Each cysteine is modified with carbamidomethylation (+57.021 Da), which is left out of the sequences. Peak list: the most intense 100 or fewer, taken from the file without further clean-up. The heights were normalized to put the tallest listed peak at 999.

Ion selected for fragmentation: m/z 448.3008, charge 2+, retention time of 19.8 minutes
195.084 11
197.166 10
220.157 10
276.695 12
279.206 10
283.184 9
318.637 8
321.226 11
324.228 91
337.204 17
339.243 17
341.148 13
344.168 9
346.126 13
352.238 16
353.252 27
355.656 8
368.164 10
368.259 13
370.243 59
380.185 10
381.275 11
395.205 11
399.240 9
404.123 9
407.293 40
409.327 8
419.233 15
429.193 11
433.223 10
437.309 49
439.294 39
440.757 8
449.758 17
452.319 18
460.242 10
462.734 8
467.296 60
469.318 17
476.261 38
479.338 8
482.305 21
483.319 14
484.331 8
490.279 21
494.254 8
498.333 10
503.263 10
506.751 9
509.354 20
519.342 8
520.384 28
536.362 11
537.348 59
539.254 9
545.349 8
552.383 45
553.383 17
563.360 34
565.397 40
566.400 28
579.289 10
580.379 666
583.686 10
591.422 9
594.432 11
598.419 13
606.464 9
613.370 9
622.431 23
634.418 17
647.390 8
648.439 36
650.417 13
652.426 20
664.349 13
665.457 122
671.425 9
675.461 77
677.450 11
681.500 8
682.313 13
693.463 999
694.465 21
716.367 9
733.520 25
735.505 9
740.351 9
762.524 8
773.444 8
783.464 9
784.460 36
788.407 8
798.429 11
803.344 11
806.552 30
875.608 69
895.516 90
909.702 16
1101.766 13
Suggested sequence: AGKPLLIIA (confidence 75%)
Labelled peaks:
- b5, 467.296
- b6 +L, 580.379
- b7 +I, 693.463
- b8 +I, 806.552
- b6-17, 563.360
- b7-18, 675.461
- a6, 552.383
- parent-18(2+), 439.294
- internal PLL, 324.228
- internal PLLI, 437.309
- a6 M+1, 553.383
- b7 M+1, 694.465

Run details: Digestion: trypsin. The data come from timsTOF Pro.